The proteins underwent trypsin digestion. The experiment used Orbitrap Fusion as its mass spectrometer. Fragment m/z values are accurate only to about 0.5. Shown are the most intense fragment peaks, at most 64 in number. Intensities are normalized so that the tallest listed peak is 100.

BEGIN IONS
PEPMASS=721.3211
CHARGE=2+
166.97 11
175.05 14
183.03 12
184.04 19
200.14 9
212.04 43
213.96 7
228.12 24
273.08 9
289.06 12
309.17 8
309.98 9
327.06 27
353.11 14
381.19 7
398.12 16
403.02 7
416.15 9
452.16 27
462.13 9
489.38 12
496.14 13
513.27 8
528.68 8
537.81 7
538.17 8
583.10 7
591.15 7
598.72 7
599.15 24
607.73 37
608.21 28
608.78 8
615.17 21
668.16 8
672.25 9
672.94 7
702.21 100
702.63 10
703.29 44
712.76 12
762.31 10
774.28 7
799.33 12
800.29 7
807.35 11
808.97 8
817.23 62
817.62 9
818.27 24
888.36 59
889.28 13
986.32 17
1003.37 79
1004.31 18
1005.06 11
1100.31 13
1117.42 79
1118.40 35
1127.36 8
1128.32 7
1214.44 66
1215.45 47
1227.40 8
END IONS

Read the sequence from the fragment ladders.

Precursor m/z 721.3211 at 2+ works out to 1440.628 Da neutral mass.

y series, reading in from the C-terminus, initial value water plus a proton (19.018):
y1 175.05: +156.03 = R
y2 289.06: +114.01 = N
y3 452.16: +163.10 = Y
y4 615.17: +163.01 = Y
y5 702.21: +87.04 = S
y6 817.23: +115.02 = D
y7 888.36: +71.13 = A
y8 1003.37: +115.01 = D
y9 1117.42: +114.05 = N
y10 1214.44: +97.02 = P
From: last y ion; to: whole peptide (MH+); difference: 227.19 = a gap, perhaps A + R, or K/Q + V, or L/I + N

Reading, N- to C-terminus: <227.19>PNDADSYYNR (unresolved stretches are given as masses).

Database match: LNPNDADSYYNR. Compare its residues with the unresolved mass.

LN weighs 227.127, for the gap of 227.19.
Its calculated mass is 1440.627 Da, and the precursor gives 1440.628.

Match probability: 99%
Fragment ions: y1 at 175.05, a2 at 200.14, b2 at 228.12, y2 at 289.06, y3 at 452.16, y10-H2O²⁺ at 598.72, y10²⁺ at 607.73, b6-NH3 at 608.21, y4 at 615.17, y5 at 702.21, a8 or y6-H2O at 799.33, y6 at 817.23, y7 at 888.36, y7 iso1 at 889.28, y8-NH3 at 986.32, y8 at 1003.37, y8 iso1 at 1004.31, y9 at 1117.42, y9 iso1 at 1118.40, y10 at 1214.44, y10 iso1 at 1215.45